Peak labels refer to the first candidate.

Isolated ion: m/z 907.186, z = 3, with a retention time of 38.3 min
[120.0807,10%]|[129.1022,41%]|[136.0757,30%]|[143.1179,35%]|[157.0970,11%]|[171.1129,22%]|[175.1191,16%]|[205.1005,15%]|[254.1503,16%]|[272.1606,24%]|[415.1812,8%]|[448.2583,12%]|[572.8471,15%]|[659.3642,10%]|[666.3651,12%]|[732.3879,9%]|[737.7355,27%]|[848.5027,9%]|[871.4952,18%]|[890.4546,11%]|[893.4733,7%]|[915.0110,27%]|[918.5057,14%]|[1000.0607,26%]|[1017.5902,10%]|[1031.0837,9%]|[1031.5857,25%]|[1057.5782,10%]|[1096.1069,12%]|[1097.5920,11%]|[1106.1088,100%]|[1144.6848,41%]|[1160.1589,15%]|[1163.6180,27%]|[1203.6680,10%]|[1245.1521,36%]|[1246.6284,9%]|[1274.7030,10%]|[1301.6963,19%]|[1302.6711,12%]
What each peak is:
* 175.1191 = y1
* 848.5027 = y7
* 1144.6848 = y10
* 572.8471 = y10^2+
* 1031.0837 = y18^2+
* 666.3651 = b12^2+
* 1096.1069 = b20^2+
* 448.2583 = int. AKFT
* 120.0807 = Imm-F
* 136.0757 = Imm-Y
Potential peptides:
  SSVKKEPALIYDMLPAKFTALQLR - 90%
Calculated mass: 2718.5142 Da
Matched intensity: 21%
Cleavages seen: 6 of 23
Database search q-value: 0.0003
Source protein: NUDIX hydrolase (Amuc_0278, B2UMR4)
Taxon: Akkermansia muciniphila

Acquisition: The analysed material came from Akkermansia muciniphila ATCC BAA-835. Conditions of this sample: strain: MucT (ATCC BAA-835); material: cells; medium: basal medium; treatment: vehicle control; time: 12 h. Proteins were proteolysed with trypsin. Data were collected with HCD fragmentation on Orbitrap Exploris 480.